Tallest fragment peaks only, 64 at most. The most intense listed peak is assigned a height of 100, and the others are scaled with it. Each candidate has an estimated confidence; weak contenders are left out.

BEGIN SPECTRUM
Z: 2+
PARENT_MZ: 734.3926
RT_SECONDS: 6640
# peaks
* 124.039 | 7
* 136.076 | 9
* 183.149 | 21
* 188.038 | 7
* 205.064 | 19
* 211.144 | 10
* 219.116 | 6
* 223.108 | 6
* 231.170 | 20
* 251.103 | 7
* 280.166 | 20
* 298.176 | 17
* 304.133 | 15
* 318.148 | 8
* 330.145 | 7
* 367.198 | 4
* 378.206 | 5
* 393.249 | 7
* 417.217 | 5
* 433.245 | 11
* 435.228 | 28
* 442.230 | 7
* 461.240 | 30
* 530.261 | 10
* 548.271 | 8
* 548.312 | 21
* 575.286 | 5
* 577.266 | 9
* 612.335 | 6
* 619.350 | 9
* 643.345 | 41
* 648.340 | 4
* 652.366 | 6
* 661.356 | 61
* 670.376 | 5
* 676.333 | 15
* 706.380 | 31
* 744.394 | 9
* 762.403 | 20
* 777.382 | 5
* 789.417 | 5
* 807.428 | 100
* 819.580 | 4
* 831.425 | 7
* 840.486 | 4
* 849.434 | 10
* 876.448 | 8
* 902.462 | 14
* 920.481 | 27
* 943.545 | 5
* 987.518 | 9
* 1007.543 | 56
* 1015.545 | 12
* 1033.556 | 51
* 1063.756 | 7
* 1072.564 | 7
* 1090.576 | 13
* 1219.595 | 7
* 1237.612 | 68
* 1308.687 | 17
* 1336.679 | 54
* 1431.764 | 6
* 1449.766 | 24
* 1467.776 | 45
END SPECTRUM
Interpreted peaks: 231.170: y2, 378.206: y3, 435.228: y4, 548.312: y5, 619.350: y6, 706.380: y7, 807.428: y8, 1007.543: y10, 251.103: b2, 461.240: b4, 548.271: b5, 661.356: b6, 762.403: b7, 849.434: b8, 1033.556: b10, 1090.576: b11, 1237.612: b12, 1336.679: b13, 417.217: y4-H2O, 789.417: y8-H2O, 943.545: y10-CH4SO, 330.145: b3-H2O, 530.261: b5-H2O, 643.345: b6-H2O, 744.394: b7-H2O, 831.425: b8-H2O, 902.462: b9-H2O, 1015.545: b10-H2O, 1072.564: b11-H2O, 1219.595: b12-H2O, 223.108: a2, 433.245: a4, 1308.687: a13, 1467.776: parent, 183.149: int(PI-CO), 205.064: int(GM[Oxidation]), 211.144: int(PI), 280.166: int(SPI-H2O), 298.176: int(SPI), 304.133: int(GM[Oxidation]V), 318.148: int(LGM[Oxidation]), 136.076: immonium Y
Putative peptide: YSPISITSALGM[Oxidation]VL
How sure: near certain, 99%
Mods: oxidation on M12; Molecular formula: C66H110N14O21S; Monoisotopic mass: 1466.7691 Da; Precursor mass error: +1.1 ppm; Bonds covered: 11 of 13

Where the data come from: Sample source (organism): Homo sapiens. A protease was not used on the sample before the peptides were measured. The instrument was Orbitrap Fusion.